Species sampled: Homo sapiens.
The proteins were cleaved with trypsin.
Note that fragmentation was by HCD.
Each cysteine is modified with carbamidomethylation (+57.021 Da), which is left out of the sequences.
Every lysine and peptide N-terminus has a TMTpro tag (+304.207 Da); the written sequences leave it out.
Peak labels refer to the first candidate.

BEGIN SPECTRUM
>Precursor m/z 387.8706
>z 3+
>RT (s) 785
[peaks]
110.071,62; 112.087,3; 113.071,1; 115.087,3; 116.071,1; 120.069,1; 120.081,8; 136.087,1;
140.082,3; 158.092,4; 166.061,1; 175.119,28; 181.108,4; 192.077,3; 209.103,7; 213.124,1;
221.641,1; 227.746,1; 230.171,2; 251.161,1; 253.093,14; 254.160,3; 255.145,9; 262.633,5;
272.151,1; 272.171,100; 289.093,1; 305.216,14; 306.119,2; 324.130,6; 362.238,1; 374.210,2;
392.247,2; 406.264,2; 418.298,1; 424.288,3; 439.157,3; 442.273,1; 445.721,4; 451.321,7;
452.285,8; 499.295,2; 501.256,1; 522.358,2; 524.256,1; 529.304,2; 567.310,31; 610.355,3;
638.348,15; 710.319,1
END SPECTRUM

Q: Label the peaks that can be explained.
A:
175.119 → y(1)
272.171 → y(2)
524.256 → y(4)
262.633 → y(4)^2
710.319 → y(6)
452.285 → b(1)
567.310 → b(2)
638.348 → b(3)
445.721 → b(5)^2
158.092 → y(1)-NH3
254.160 → y(2)-H2O
255.145 → y(2)-NH3
424.288 → a(1)
610.355 → a(3)
181.108 → AH-CO internal
209.103 → AH internal
253.093 → HD internal
324.130 → DAH internal
439.157 → DAHD internal
110.071 → imm. H
112.087 → imm. R-NH3
120.081 → imm. F
305.216 → tag ion

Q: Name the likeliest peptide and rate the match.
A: FDAHDPR
Conf.: probable, 95%
Also possible: none

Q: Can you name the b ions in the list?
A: b1, b2, b3 and b5.

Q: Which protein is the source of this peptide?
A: Msx2-interacting protein (SPEN, Q96T58), residues 194 to 200.

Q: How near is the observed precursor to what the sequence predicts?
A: Referenced to the computed m/z of 387.8706, the error is +0.1 ppm.